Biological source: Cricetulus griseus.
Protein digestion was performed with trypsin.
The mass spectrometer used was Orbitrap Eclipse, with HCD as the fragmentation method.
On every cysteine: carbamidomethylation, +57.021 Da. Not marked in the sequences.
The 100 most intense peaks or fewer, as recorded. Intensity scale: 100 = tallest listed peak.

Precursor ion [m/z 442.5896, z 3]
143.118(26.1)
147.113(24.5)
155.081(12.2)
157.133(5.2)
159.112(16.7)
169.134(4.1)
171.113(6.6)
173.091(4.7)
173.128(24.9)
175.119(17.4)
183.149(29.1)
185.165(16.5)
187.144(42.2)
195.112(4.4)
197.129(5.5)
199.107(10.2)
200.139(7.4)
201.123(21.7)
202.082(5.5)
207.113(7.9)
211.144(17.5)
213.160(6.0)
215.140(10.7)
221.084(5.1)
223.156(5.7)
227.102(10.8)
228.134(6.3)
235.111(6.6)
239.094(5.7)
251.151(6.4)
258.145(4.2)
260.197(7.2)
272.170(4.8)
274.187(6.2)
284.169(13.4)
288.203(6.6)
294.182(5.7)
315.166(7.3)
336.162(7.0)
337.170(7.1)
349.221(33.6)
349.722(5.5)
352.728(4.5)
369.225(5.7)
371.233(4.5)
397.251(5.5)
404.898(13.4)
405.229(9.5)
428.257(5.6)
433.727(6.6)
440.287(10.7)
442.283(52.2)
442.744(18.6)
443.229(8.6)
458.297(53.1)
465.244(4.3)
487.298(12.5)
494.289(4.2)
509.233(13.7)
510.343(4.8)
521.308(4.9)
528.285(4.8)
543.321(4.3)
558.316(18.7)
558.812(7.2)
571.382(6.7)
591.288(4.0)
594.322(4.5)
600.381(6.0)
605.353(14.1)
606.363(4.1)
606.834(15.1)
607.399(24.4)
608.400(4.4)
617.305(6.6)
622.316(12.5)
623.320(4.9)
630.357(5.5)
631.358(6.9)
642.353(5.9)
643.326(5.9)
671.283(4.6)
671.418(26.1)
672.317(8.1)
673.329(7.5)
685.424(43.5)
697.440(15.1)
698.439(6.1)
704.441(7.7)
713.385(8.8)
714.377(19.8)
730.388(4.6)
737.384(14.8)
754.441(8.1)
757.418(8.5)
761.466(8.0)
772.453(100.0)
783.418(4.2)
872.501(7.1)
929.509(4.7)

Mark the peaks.
y(1) = 147.113, a(2) = 183.149, b(2) = 211.144, y(2) = 284.169, y(6) 2+ = 352.728, y(3) = 397.251, y(11) 3+ = 404.898, y(11) 3+ isotope = 405.229, y(4) = 510.343, y(10) 2+ = 558.316, a(6) = 594.322, y(11) 2+ = 606.834, y(5) = 607.399, y(5) isotope = 608.400, b(6) = 622.316, b(6) isotope = 623.320, y(6) = 704.441, y(7) = 761.466, y(8)-NH3 = 872.501, b(9) = 929.509

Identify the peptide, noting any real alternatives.
LPPEQGPPLLHK [0.99]
Looks chimeric with: ISNIPTIK (2+, m/z 443.27): b(2) = 201.123, y(2) = 260.197, b(3) = 315.166, y(4) = 458.297, y(5) = 571.382, y(6) = 685.424, y(7) = 772.453